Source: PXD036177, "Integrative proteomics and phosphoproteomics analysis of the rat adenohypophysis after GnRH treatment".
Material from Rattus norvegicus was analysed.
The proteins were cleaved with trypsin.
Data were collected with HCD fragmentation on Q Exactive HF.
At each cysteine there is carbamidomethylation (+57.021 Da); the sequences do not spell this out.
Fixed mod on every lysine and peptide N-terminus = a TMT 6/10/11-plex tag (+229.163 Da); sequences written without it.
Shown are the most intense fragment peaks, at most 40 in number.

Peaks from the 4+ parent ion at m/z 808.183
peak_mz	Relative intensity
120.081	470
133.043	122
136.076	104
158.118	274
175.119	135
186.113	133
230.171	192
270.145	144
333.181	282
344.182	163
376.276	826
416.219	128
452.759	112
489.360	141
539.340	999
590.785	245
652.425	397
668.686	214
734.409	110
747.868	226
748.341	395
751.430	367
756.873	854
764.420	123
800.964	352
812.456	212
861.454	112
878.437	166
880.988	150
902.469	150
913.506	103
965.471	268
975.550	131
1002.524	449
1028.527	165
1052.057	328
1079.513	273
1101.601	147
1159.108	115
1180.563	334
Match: LEVTDDLEKVCNEVVDTCLYK (99%)
Formula: C132[13C]12H236N29[15N]3O46S2; Theoretical neutral mass: 3228.6867 Da; Intensity explained: 49%; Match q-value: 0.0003; Source protein: Protein phosphatase 1A (Ppm1a, P20650); Location: 258-278; Protein's organism: Rattus norvegicus; Measured neutral mass: 3228.703 Da; Order not fixed by the main ion series: L1-D6, L7-K9, N12-E13
Assignments: 133.043 immonium C(cam), 136.076 immonium Y, 230.171 cleaved tag, 376.276 y1+, 539.340 y2+, 652.425 y3+, 751.430 b9++, 800.964 b10++, 812.456 y4+, 880.988 b11++, 902.469 b6+, 913.506 y5+, 1002.524 b13++, 1028.527 y6+, 1052.057 b14++, 1101.601 b15++, 1159.108 b16++